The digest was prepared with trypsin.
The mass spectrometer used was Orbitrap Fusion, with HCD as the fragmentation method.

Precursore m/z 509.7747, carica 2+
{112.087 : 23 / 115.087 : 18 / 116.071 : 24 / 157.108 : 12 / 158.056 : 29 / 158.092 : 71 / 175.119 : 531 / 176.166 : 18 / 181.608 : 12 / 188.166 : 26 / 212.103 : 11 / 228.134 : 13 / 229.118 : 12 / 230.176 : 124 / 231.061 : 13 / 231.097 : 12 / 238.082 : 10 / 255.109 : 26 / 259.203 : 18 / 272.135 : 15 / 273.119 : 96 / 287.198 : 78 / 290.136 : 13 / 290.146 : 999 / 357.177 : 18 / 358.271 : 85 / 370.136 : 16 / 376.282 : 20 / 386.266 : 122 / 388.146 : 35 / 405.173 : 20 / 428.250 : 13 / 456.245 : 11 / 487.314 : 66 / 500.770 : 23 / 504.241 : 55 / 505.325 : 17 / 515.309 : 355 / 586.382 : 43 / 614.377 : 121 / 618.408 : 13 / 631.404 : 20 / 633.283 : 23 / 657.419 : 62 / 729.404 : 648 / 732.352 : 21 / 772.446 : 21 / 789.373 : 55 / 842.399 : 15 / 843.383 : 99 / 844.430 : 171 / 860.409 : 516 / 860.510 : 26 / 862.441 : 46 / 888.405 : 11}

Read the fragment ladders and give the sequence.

From precursor m/z 509.7747 and charge 2+, the neutral mass comes to 1017.535 Da.

The y-ion series, read from the C-terminus, with a start of 19.018 (water plus a proton):
y1 175.119: +156.101 = R
y2 290.146: +115.027 = D
y3 405.173: +115.027 = D
y4 504.241: +99.068 = V
y5 633.283: +129.042 = E
y6 732.352: +99.069 = V
From the end of the y ladder to the whole peptide (MH+): 286.19 = G with the terminal +229.16

For the b series, read from the N-terminus and start from a proton (1.007):
b? 614.377: +613.370 = a stretch of undetermined residues
b? 729.404: +115.027 = D
b? 844.430: +115.026 = D
(MH+ - H2O) less the final b ion: 156.10 = R

Assigned peptide [+229.1629]-GVEVDDR, theoretical mass 1017.529 Da.

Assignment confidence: secure
Marked peaks: imm(R-NH3) (112.09) | y1-H2O (157.11) | y1-NH3 (158.09) | y1 (175.12) | internal VE (229.12) | internal DD (231.06) | y2-H2O (272.14) | y2-NH3 (273.12) | y2 (290.15) | y3-NH3 (388.15) | y3 (405.17) | parent-H2O(2+) (500.77) | y4 (504.24) | b4 (614.38) | y5 (633.28) | b5 (729.40) | y6 (732.35) | b6 (844.43)